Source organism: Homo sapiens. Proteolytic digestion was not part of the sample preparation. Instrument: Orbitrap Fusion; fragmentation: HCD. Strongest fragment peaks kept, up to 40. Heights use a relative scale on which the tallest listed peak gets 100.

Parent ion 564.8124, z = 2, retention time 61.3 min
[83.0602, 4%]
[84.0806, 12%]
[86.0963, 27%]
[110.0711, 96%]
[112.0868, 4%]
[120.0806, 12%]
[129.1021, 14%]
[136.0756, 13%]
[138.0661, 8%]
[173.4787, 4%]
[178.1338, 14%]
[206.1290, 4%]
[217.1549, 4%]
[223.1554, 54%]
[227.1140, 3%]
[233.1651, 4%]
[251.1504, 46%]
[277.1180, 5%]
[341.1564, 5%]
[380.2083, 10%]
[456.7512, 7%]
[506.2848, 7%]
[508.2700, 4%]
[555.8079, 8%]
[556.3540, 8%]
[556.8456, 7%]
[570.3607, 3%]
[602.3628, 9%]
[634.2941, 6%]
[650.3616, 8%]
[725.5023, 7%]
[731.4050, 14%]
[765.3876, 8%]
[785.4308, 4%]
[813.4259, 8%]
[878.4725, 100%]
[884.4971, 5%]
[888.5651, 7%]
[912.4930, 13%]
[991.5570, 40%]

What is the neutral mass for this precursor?
The m/z less the proton mass (1.00728), all multiplied by 2, is 1127.610 Da.

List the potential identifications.
1. HLFENSRLL: very strong

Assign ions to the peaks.
- imm L/I, 86.0963
- imm H, 110.0711
- imm R-NH3, 112.0868
- imm F, 120.0806
- a2, 223.1554
- b2, 251.1504
- FE internal, 277.1180
- b3-H2O, 380.2083
- p-H2O++, 555.8079
- y5, 602.3628
- y6, 731.4050
- y7, 878.4725
- y8, 991.5570

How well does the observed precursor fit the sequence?
Theory gives m/z 564.8116; the error is then +1.3 ppm.